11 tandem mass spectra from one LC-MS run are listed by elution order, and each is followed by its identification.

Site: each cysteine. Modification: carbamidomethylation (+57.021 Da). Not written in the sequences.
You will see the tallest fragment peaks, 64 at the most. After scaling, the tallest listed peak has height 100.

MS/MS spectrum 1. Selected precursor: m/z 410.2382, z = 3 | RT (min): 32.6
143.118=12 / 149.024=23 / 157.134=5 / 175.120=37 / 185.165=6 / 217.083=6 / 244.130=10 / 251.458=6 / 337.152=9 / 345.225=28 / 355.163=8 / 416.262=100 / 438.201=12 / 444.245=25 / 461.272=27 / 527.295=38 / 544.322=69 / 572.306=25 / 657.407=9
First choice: KDTVQIQAGLR - very strong, 99%
Elemental formula: C52H93N17O17 | Theoretical neutral mass: 1227.6935 Da | Order not fixed by the main ion series: K1-D2, T3-V4, G9-L10
Peak annotations:
175.120	y1+
217.083	int DT
244.130	b2+
345.225	y3+
416.262	y4+
444.245	b4+
527.295	y5-NH3+
544.322	y5+
572.306	b5+
657.407	y6+

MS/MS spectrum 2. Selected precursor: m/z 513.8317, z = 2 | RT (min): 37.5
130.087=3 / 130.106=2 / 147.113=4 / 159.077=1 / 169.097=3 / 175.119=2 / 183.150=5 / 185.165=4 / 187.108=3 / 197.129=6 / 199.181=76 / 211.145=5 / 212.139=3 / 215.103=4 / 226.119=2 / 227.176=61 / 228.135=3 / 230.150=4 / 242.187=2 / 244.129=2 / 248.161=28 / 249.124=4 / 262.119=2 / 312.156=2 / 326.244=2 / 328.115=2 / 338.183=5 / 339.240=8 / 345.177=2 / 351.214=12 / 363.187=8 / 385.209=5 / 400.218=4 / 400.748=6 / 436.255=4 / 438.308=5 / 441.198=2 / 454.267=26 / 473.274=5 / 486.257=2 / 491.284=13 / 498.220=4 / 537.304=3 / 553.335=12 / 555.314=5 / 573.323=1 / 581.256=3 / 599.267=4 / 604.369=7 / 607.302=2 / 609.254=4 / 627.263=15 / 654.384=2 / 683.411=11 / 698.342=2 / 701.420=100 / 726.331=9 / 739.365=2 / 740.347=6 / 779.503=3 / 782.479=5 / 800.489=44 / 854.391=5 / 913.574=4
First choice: IIVPLKDTK - very strong, 99%
Elemental formula: C48H87N11O13 | Theoretical neutral mass: 1025.6485 Da | Order not fixed by the main ion series: none
Peak annotations:
130.087	y1-NH3+
147.113	y1+
183.150	int PL-CO
197.129	int VP
199.181	a2+
211.145	int PL
227.176	b2+
230.150	y2-H2O+
242.187	int LK
244.129	int KD
248.161	y2+
326.244	b3+
339.240	int PLK
345.177	y3-H2O+
351.214	y6++
363.187	y3+
400.748	y7++
438.308	int VPLK
454.267	int PLKD
473.274	y4-H2O+
491.284	y4+
555.314	int PLKDT
604.369	y5+
683.411	y6-H2O+
701.420	y6+
779.503	b7+
782.479	y7-H2O+
800.489	y7+
913.574	y8+

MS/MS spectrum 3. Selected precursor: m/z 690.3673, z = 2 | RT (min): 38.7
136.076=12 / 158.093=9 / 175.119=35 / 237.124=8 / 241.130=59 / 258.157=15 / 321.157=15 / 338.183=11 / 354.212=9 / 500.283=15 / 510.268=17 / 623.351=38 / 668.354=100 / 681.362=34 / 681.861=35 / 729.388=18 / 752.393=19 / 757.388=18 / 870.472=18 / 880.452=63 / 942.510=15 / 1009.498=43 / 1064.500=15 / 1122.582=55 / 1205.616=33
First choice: TRLEQEIATYR - very strong, 99%
Elemental formula: C59H98N18O20 | Theoretical neutral mass: 1378.7205 Da | Order not fixed by the main ion series: T1-R2, A8-T9
Peak annotations:
136.076	Y immonium
158.093	y1-NH3+
175.119	y1+
241.130	b2-NH3+
258.157	b2+
321.157	y2-NH3+
338.183	y2+
354.212	b3-NH3+
500.283	b4+
510.268	y4+
623.351	y5+
681.362	precursor-H2O++
681.861	precursor-NH3++
729.388	a6+
752.393	y6+
757.388	b6+
870.472	b7+
880.452	y7+
1009.498	y8+
1122.582	y9+
1205.616	b10+

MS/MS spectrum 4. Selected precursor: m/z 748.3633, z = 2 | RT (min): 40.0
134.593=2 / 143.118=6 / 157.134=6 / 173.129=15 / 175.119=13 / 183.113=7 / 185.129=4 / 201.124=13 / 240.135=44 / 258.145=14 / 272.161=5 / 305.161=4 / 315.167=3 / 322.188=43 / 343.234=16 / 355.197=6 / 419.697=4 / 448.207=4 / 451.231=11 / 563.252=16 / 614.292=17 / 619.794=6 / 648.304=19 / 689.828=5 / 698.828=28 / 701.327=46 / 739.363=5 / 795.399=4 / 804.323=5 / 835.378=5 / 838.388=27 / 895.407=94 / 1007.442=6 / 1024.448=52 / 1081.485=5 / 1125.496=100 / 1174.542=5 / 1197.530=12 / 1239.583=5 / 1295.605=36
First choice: VTGLTEGHSYEFR - very strong, 99%
Elemental formula: C66H98N18O22 | Theoretical neutral mass: 1494.7103 Da | Order not fixed by the main ion series: none
Peak annotations:
173.129	a2+
175.119	y1+
183.113	b2-H2O+
201.124	b2+
240.135	b3-H2O+
258.145	b3+
272.161	int TGL
305.161	y2-NH3+
322.188	y2+
419.697	y6++
448.207	y7++
451.231	y3+
563.252	y9++
614.292	y4+
619.794	y10++
648.304	y11++
689.828	y12-H2O++
698.828	y12++
701.327	y5+
739.363	precursor-H2O++
795.399	b8+
838.388	y6+
895.407	y7+
1024.448	y8+
1125.496	y9+
1174.542	b11+
1295.605	y11+

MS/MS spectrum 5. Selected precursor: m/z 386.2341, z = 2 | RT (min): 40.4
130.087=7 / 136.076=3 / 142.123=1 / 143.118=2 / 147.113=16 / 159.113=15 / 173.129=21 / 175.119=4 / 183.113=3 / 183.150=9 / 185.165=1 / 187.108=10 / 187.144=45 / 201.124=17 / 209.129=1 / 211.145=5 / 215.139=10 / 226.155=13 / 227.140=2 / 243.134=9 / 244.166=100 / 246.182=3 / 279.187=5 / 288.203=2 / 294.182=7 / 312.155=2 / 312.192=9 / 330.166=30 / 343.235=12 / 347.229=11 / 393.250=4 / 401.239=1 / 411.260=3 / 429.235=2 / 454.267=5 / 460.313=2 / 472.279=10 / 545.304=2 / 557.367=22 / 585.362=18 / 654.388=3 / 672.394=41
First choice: VSIEVPK - very strong, 99%
Elemental formula: C35H62N8O11 | Theoretical neutral mass: 770.4538 Da | Order not fixed by the main ion series: none
Peak annotations:
130.087	y1-NH3+
147.113	y1+
159.113	a2+
173.129	int SI-CO
183.113	int SI-H2O
187.108	b2+
201.124	int SI
215.139	int IE-CO
226.155	y2-H2O+
227.140	y2-NH3+
243.134	int IE
244.166	y2+
312.155	int SIE-H2O
330.166	int SIE
343.235	y3+
401.239	a4+
429.235	b4+
454.267	y4-H2O+
472.279	y4+
585.362	y5+
654.388	y6-H2O+
672.394	y6+

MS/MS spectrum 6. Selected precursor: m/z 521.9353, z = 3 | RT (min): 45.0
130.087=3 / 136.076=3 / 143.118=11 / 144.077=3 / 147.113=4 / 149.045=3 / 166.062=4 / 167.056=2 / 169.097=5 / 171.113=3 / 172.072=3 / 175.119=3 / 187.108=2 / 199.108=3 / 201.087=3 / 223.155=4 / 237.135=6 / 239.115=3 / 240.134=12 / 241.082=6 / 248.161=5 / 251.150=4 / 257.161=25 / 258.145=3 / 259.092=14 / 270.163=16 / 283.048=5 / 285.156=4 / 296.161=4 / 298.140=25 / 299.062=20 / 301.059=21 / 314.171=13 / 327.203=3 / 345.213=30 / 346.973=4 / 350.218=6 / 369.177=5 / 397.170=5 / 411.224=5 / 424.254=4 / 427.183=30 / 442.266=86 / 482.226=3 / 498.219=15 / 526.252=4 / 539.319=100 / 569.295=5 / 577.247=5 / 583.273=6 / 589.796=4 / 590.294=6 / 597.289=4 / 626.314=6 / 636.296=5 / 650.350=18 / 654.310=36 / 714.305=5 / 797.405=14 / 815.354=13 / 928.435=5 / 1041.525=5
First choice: APAEEVGIEEPPPTK - very strong, 99%
Elemental formula: C69H110N16O25 | Theoretical neutral mass: 1562.7828 Da | Order not fixed by the main ion series: A1-P2
Peak annotations:
130.087	y1-NH3+
143.118	int GI-CO
147.113	y1+
169.097	b2+
171.113	int GI
199.108	int PT
201.087	int AE
240.134	b3+
241.082	int EE-H2O
248.161	y2+
259.092	int EE
270.163	y5++
296.161	int PPT
298.140	int PAE
327.203	y3-H2O+
345.213	y3+
369.177	b4+
424.254	y4-H2O+
427.183	int PAEE
442.266	y4+
498.219	b5+
526.252	int PAEEV
539.319	y5+
569.295	a6+
583.273	int PAEEVG
589.796	y11-NH3++
597.289	b6+
626.314	a7+
636.296	b7-H2O+
650.350	y6-H2O+
654.310	b7+
797.405	y7+

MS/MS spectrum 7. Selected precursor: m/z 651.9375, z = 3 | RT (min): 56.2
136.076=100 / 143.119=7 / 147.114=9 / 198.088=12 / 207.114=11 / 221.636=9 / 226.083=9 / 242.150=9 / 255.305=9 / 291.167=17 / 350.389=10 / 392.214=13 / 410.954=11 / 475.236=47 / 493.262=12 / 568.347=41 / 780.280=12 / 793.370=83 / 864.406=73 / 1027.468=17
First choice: DDEGEYAFYAGENTTSGK - strong, 90%
Elemental formula: C83H116N20O35 | Theoretical neutral mass: 1952.7912 Da | Order not fixed by the main ion series: D1-F8, G11-N13, S16-G17
Peak annotations:
136.076	Y immonium
147.114	y1+
291.167	y3+
392.214	y4+
493.262	y5+
793.370	y8+
864.406	y9+
1027.468	y10+

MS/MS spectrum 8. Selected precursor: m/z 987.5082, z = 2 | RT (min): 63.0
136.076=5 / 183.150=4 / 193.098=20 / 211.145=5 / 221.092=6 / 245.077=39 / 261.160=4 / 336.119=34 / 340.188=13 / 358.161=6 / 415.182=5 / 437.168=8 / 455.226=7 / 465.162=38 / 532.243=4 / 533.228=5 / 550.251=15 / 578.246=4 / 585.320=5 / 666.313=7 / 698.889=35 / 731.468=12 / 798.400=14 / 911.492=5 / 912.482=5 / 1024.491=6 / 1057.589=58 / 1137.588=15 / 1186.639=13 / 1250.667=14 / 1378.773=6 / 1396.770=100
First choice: GYDEIPLEPNDKTEILK - strong, 90%
Elemental formula: C88H140N20O31 | Theoretical neutral mass: 1972.9993 Da | Order not fixed by the main ion series: G1-Y2, P6-L7, P9-D11, K12-K17
Peak annotations:
136.076	Y immonium
183.150	int IP-CO
193.098	a2+
211.145	int IP
221.092	b2+
245.077	int DE
336.119	b3+
340.188	int EIP
358.161	int DEI
437.168	a4+
455.226	int PNDK
465.162	b4+
550.251	a5+
578.246	b5+
666.313	int PLEPND
698.889	y12++
731.468	y6+
1057.589	y9+
1186.639	y10+
1396.770	y12+

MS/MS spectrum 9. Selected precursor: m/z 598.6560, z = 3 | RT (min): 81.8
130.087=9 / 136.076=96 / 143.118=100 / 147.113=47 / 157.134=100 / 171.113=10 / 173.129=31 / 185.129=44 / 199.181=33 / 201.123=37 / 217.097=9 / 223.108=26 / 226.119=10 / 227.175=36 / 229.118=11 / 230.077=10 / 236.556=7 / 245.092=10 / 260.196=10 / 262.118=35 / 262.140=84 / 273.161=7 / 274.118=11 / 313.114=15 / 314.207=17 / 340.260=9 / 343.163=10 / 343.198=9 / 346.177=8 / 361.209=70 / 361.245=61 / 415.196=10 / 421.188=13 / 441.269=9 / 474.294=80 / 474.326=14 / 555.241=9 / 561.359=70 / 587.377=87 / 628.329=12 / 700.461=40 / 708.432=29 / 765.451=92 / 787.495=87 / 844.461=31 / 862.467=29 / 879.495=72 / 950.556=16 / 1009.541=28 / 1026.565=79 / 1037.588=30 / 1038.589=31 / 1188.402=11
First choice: AIIDNTESYSLLIVDK - very strong, 99%
Elemental formula: C80H132N18O28 | Theoretical neutral mass: 1792.9458 Da | Order not fixed by the main ion series: A1-I2, I3-T6
Peak annotations:
130.087	y1-NH3+
136.076	Y immonium
147.113	y1+
157.134	a2+
173.129	int SL-CO
185.129	b2+
199.181	int II-CO
201.123	int SL
227.175	int II
229.118	int ID
230.077	int DN
262.140	y2+
314.207	int SLL
340.260	int LLI
343.163	int IDN
343.198	y3-H2O+
361.209	y3+
441.269	int LIVD
474.294	y4+
587.377	y5+
628.329	b6+
700.461	y6+
787.495	y7+
950.556	y8+
1037.588	y9+
1038.589	y9+ M+1

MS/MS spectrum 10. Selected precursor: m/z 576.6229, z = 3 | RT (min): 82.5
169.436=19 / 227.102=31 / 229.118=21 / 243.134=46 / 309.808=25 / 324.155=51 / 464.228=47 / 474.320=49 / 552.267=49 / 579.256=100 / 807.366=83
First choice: EILEPPEIDLDASMR - strong, 90%
Elemental formula: C74H122N18O27S | Theoretical neutral mass: 1726.8448 Da | Order not fixed by the main ion series: E1-I2, L3-I8, D9-L10, A12-R15
Peak annotations:
227.102	int EP
229.118	int ID
243.134	b2+
324.155	int EPP
464.228	y4+
552.267	int PPEID
579.256	y5+
807.366	y7+

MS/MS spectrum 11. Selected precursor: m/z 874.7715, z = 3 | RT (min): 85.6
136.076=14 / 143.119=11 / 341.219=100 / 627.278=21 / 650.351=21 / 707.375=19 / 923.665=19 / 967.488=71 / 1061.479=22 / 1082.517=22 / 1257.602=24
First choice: YGVGEPLESEPVLAVDPYGPPDPPK - strong, 90%
Elemental formula: C121H180N26O39 | Theoretical neutral mass: 2621.2901 Da | Order not fixed by the main ion series: Y1-E10, P11-V12, L13-V15, P17-Y18, P20-D22, P23-K25
Peak annotations:
136.076	Y immonium
341.219	y3+
627.278	int PYGPPD
650.351	y6+
707.375	y7+
967.488	y9+
1061.479	b10+
1082.517	y10+
1257.602	b12+

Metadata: The sample was prepared from Mus musculus. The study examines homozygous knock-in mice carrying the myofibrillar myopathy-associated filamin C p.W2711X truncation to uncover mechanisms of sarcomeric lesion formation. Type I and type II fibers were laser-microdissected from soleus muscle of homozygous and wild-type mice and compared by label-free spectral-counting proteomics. Peptides were generated by digestion with trypsin. Instrument | Q Exactive.